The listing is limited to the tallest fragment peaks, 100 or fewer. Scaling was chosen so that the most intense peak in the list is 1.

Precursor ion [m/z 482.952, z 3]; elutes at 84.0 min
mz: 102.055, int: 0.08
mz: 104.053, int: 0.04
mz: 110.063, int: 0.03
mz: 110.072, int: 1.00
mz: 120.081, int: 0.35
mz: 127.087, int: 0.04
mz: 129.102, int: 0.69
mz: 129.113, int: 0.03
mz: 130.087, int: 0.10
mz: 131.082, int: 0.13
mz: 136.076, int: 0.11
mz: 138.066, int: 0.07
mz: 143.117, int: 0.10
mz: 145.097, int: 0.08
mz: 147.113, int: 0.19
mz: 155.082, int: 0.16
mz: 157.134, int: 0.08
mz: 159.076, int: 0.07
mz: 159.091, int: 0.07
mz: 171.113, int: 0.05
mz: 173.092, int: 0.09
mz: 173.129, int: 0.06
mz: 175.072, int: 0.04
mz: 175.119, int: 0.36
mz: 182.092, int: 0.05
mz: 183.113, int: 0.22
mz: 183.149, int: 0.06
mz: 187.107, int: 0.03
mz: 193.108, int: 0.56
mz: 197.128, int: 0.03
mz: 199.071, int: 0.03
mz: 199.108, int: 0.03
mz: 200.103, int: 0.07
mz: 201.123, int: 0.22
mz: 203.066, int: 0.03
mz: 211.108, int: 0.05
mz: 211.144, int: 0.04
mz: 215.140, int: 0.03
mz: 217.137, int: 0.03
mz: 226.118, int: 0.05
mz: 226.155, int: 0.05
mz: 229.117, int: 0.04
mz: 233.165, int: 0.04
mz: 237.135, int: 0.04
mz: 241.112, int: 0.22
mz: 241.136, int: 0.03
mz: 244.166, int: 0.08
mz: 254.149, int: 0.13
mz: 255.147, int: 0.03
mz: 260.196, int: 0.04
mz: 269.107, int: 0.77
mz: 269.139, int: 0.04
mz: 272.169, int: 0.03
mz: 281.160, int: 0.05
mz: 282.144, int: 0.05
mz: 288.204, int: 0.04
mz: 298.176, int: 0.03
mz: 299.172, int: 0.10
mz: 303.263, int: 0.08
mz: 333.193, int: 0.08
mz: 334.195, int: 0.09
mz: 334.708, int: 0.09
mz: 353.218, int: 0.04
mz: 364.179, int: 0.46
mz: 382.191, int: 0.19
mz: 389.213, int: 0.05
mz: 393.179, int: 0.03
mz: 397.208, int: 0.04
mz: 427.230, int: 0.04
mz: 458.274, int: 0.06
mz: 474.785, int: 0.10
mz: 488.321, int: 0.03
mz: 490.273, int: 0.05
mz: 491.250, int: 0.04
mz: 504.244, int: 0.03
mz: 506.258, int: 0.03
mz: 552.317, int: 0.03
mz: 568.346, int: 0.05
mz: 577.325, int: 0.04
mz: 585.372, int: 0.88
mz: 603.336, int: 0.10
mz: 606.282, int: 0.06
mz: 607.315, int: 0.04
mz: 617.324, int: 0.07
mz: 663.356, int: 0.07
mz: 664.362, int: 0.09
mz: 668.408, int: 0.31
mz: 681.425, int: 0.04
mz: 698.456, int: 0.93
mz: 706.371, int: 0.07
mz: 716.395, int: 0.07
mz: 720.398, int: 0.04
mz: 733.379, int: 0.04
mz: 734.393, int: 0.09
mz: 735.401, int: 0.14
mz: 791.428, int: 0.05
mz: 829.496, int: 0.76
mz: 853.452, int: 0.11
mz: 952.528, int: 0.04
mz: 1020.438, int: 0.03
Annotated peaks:
* 110.07 = H immonium
* 129.11 = R immonium
* 175.12 = y1
* 389.21 = y3
* 427.23 = y7++
* 504.24 = y4
* 603.34 = y11++
* 617.32 = y5
* 716.40 = y6
* 853.45 = y7
* 952.53 = y8
Rank 1: LKPGVVHVIDVDR - fair
Measured neutral mass: 1445.834 Da

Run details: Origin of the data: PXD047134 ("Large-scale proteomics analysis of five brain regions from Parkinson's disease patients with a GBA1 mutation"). This sample is of Homo sapiens origin. Experimental condition: material: brain tissue; clinical group: control. The protease here was trypsin. Fragmentation was carried out by HCD, with Q Exactive HF as the instrument.